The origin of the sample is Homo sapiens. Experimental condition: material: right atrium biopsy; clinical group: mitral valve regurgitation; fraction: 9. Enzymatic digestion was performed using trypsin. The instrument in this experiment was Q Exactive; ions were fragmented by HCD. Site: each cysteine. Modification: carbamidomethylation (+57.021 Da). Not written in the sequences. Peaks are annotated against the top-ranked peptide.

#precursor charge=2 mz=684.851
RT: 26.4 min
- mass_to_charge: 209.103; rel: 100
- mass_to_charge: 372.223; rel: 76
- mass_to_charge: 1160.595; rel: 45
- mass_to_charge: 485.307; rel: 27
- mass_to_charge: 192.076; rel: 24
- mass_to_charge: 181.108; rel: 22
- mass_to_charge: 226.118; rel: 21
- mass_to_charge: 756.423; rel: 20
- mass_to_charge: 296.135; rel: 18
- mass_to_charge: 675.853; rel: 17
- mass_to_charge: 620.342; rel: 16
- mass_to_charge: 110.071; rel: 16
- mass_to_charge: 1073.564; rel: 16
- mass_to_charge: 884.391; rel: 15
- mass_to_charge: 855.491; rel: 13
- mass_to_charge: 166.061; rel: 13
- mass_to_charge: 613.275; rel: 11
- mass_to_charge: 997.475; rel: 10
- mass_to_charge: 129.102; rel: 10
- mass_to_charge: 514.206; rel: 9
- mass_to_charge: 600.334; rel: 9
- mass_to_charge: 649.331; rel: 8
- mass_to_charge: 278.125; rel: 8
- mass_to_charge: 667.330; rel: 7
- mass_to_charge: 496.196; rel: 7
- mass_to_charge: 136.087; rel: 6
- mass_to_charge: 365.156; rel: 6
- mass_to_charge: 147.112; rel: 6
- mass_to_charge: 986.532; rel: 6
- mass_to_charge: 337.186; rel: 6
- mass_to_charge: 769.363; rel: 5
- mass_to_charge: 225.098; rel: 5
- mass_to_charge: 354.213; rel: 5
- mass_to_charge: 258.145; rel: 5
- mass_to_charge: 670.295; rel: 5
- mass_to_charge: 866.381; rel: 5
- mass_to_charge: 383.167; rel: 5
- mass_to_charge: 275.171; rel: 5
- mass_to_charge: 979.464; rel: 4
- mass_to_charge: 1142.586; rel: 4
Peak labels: 147.112: y1+ +K | 275.171: y2+ +Q | 372.223: y3+ +P | 485.307: y4+ +L | 600.334: y5+ +N[Deamidated] | 756.423: y7+ +GV | 855.491: y8+ +V | 986.532: y9+ +M | 1073.564: y10+ +S | 1160.595: y11+ +S | 649.331: y12++ +H | 209.103: b2+ +AH | 296.135: b3+ +S | 383.167: b4+ +S | 514.206: b5+ +M | 613.275: b6+ +V | 670.295: b7+ +G | 769.363: b8+ +V | 884.391: b9+ +N[Deamidated] | 997.475: b10+ +L | 129.102: y1-H2O+ | 258.145: y2-NH3+ | 354.213: y3-H2O+ | 1142.586: y11-H2O+ | 278.125: b3-H2O+ | 365.156: b4-H2O+ | 496.196: b5-H2O+ | 866.381: b9-H2O+ | 979.464: b10-H2O+ | 181.108: a2+ | 225.098: int(HS) | 226.118: int(PQ) | 110.071: immonium H
Putative IDs:
* AHSSMVGVN[Deamidated]LPQK: firm
PTMs: deamidation on N9
Calculated mass: 1367.6867 Da
Cleavages seen: 12 of 12
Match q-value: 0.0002
Stretches of unproven order: none